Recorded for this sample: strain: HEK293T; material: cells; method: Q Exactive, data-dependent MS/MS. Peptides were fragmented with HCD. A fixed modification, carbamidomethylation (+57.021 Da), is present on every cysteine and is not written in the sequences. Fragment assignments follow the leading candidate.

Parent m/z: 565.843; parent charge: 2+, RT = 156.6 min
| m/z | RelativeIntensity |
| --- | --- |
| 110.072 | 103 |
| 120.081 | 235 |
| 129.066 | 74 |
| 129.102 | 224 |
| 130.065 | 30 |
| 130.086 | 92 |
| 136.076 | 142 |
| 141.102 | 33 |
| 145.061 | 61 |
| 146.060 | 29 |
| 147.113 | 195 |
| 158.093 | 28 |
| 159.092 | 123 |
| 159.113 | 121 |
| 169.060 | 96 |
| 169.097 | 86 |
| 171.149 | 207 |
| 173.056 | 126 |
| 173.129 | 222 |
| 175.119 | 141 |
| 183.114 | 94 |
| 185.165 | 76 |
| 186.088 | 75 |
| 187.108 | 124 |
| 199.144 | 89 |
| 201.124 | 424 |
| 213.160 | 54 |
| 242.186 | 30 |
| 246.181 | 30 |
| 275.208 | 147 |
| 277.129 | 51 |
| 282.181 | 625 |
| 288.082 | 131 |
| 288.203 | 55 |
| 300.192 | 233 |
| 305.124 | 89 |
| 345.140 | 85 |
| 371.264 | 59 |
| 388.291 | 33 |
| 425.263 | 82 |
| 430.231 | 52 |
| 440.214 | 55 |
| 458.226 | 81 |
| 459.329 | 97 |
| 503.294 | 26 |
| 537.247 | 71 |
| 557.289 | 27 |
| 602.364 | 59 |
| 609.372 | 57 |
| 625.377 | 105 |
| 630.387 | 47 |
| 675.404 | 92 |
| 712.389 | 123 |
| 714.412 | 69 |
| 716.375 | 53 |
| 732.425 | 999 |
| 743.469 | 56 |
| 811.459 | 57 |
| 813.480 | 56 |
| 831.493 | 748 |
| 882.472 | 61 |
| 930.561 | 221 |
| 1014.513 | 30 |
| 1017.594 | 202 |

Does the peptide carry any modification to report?
No, none.

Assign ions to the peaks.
[(147.113, "y1+ +K"), (275.208, "y2+ +K"), (388.291, "y3+ +L"), (459.329, "y4+ +A"), (675.404, "y6+ +TD"), (732.425, "y7+ +G"), (831.493, "y8+ +V"), (930.561, "y9+ +V"), (1017.594, "y10+ +S"), (201.124, "b2+ +LS"), (300.192, "b3+ +V"), (129.102, "y1-H2O+"), (130.086, "y1-NH3+"), (371.264, "y3-NH3+"), (714.412, "y7-H2O+"), (813.480, "y8-H2O+"), (183.114, "b2-H2O+"), (282.181, "b3-H2O+"), (173.129, "a2+"), (159.113, "int SV-CO"), (169.097, "int SV-H2O"), (171.149, "int VV-CO"), (187.108, "int SV"), (199.144, "int VV"), (242.186, "int LK"), (345.140, "int GTDA")]

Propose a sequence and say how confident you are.
LSVVGTDALKK [almost certain, 99%]